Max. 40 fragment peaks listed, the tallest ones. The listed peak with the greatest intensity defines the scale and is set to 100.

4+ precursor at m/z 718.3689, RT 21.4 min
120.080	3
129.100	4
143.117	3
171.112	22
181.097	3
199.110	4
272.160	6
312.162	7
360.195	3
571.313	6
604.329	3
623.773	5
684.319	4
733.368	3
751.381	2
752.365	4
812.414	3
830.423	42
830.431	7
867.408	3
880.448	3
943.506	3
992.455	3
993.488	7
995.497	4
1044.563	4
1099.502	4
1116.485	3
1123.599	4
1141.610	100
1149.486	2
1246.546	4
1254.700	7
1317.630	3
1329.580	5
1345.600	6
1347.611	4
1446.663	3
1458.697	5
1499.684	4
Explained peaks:
m/z 604.329: y5
m/z 733.368: y6
m/z 830.423: y7
m/z 943.506: y8
m/z 1044.563: y9
m/z 1141.610: y10
m/z 571.313: y10++
m/z 1254.700: y11
m/z 171.112: b2
m/z 272.160: b3
m/z 812.414: y7-H2O
m/z 1123.599: y10-H2O
m/z 751.381: b7-H2O
m/z 880.448: b8-NH3
m/z 995.497: b9-NH3
m/z 1499.684: b14-H2O
m/z 143.117: a2
m/z 360.195: int. M[+15.9949]VL
m/z 684.319: int. PEEEAK
Best hit: VATPVDWKDGDSVM[+15.9949]VLPTIPEEEAKK (fairly high)
PTMs: oxidation on M14
Molecular formula: C127H204N30O43S
Monoisotopic mass: 2869.4419 Da
Error: +1.6 ppm
Backbone bonds with an ion: 9 of 25
Precursor neutral mass: 2869.446 Da

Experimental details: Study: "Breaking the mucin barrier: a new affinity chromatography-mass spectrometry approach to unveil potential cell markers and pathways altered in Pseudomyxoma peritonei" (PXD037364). The study covers Homo sapiens and Trypanosoma cruzi cruzi. The sample was digested using trypsin. Acquisition was done on TripleTOF 6600.